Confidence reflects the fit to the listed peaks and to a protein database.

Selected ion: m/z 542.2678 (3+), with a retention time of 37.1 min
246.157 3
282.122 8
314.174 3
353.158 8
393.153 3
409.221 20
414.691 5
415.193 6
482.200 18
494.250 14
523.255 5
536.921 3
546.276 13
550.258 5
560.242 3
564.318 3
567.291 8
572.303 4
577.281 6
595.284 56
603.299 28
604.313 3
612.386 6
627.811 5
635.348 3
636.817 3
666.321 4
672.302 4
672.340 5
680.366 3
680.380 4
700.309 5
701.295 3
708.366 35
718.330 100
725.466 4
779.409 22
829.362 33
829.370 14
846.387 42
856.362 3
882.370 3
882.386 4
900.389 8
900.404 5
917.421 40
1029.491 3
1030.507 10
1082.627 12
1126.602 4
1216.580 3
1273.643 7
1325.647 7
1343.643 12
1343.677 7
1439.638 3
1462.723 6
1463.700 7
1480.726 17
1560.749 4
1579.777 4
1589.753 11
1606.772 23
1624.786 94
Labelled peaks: 246.16 y2+; 282.12 b3+; 314.17 internal AEL; 353.16 b4+; 409.22 y3+; 482.20 b5+; 494.25 y13+++; 546.28 y4+; 567.29 a6+; 572.30 y10++; 577.28 b6-H2O+; 595.28 b6+; 603.30 y5+; 627.81 y11-H2O++; 636.82 y11++; 672.34 y12++; 701.30 y6-NH3+; 708.37 b7+; 718.33 y6+; 779.41 b8+; 829.36 y7-NH3+; 846.39 y7+; 900.39 y8-NH3+; 917.42 y8+; 1030.51 y9+; 1216.58 b12+; 1325.65 y12-H2O+; 1343.68 y12+; 1462.72 y13-H2O+; 1463.70 y13-NH3+; 1480.73 y13+; 1624.79 p+
Interpretation: GSHAELLAQN[+0.9840]GHYAR, almost certain
PTMs: deamidation on N10 | Elemental formula: C69H105N23O23 | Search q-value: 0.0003 | Neutral mass: 1623.782 Da | Residues whose order the peaks leave open: G1-S2, A14-R15

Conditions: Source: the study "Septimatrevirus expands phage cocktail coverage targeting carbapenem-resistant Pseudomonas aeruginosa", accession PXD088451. The protease used was trypsin. Analysis was carried out on timsTOF HT.